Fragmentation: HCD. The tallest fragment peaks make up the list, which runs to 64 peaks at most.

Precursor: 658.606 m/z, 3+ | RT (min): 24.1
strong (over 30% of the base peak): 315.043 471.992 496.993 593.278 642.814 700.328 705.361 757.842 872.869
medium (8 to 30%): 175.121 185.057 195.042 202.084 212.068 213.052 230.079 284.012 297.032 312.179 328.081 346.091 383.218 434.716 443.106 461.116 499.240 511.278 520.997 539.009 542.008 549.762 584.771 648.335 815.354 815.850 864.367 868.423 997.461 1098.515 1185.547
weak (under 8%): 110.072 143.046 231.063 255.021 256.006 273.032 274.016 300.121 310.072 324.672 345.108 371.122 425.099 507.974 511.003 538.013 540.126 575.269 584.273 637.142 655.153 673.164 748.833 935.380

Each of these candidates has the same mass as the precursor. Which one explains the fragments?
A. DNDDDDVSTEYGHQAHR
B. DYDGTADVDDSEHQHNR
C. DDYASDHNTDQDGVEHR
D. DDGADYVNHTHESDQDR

A: DNDDDDVSTEYGHQAHR. Number of matched b and y ions: 22 for A, 1 for B, 3 for C and 2 for D.

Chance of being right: 99%
Peak identities:
175.12  y1
312.18  y2
383.22  y3
511.28  y4
648.34  y5
324.67  y5(2+)
705.36  y6
868.42  y7
434.72  y7(2+)
997.46  y8
499.24  y8(2+)
1098.52  y9
549.76  y9(2+)
1185.55  y10
593.28  y10(2+)
642.81  y11(2+)
700.33  y12(2+)
757.84  y13(2+)
815.35  y14(2+)
872.87  y15(2+)
230.08  b2
345.11  b3
584.27  y10-H2O(2+)
584.77  y10-NH3(2+)
748.83  y13-H2O(2+)
212.07  b2-H2O
213.05  b2-NH3
328.08  b3-NH3
443.11  b4-NH3
673.16  b6-NH3
202.08  a2
231.06  int DD
346.09  int DDD
461.12  int DDDD
110.07  Imm-H
815.85  y14(2+)+i